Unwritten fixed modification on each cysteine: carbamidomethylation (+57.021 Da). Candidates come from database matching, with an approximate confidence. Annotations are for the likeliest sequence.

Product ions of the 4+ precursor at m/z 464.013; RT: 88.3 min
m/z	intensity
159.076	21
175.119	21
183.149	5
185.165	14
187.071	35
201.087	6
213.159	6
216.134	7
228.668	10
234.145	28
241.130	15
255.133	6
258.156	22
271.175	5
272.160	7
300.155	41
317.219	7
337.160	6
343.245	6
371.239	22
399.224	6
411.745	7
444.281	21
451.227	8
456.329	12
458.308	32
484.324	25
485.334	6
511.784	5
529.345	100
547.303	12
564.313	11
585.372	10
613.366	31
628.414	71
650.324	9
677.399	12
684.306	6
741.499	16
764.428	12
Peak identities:
mz,ion
216.134,y2-H2O
234.145,y2
241.130,b2-NH3
258.156,b2
337.160,AHQ internal
343.245,a3
371.239,b3
411.745,y7++
444.281,y4
456.329,a4
484.324,b4
511.784,y9++
547.303,y10++
585.372,a5
613.366,b5
Interpretation: TRLLEFAEAHQIPISK (firm, 99%)
Modifications: none
Explained intensity: 33%
Backbone bonds with an ion: 9 of 15
Species: Ruegeria pomeroyi
Precursor neutral mass: 1852.023 Da

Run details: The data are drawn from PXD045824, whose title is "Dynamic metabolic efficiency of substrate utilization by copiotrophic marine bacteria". The study covers Alteromonas macleodii and Ruegeria pomeroyi DSS-3. Protein extracts, tryptic digest; trap and C18 Reprosil-Gold nanoLC column, 190 min formic acid/acetonitrile gradient; Orbitrap Fusion, orbitrap MS1 at 240000 resolution, data-dependent ion-trap MS/MS, label-free. Digestion enzyme: trypsin. The experiment used Orbitrap Fusion as its mass spectrometer.